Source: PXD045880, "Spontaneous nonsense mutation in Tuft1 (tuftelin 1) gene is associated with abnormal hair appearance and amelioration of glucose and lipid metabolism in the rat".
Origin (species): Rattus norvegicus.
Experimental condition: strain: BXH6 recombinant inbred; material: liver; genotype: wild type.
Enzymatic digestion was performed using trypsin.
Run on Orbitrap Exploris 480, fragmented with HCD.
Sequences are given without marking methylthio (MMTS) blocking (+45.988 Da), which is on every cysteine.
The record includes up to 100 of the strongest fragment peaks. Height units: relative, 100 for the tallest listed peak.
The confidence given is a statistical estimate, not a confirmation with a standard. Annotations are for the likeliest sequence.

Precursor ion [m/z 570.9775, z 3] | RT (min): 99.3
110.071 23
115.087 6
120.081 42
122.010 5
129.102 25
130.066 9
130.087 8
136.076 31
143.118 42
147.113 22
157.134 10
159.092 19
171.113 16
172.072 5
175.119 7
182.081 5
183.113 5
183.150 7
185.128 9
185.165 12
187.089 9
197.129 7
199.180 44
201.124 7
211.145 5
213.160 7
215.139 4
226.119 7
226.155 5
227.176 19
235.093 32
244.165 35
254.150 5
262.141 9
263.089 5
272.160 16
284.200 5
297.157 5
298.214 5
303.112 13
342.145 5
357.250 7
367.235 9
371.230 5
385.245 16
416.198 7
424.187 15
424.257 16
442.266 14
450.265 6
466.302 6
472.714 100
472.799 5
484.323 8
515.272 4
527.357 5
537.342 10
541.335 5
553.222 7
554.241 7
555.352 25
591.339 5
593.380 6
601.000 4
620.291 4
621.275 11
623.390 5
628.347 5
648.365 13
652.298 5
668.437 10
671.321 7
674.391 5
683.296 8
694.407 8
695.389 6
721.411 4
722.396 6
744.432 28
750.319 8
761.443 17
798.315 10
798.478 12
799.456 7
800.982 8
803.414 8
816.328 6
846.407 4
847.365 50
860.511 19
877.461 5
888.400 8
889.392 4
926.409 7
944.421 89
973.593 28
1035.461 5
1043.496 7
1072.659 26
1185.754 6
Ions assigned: 129.10 is y1-18, 130.09 is y1-17, 143.12 is a2, 147.11 is y1, 171.11 is b2, 187.09 is y3-18^2, 254.15 is internal ISA-18, 262.14 is y2, 272.16 is internal ISA, 284.20 is b3, 298.21 is internal ALL, 371.23 is b4, 385.25 is internal IISA, 424.19 is y7^2, 424.26 is b5-18, 442.27 is b5, 472.71 is y8^2, 527.36 is a6, 537.34 is b6-18, 555.35 is b6, 621.28 is y5, 668.44 is b7, 750.32 is y6, 847.37 is y7, 926.41 is y8-18, 944.42 is y8, 1043.50 is y9, 1072.66 is b11-18
Hits:
  GIISALLVPPETEEDK (confident)
PTMs: none; Formula: C76H127N17O27; Share of listed intensity explained: 44%; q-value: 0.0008; Protein match: Apolipoprotein B-100 (Apob, Q7TMA5); Residues: 146-161; Stretches of unproven order: G1-I2, T12-E14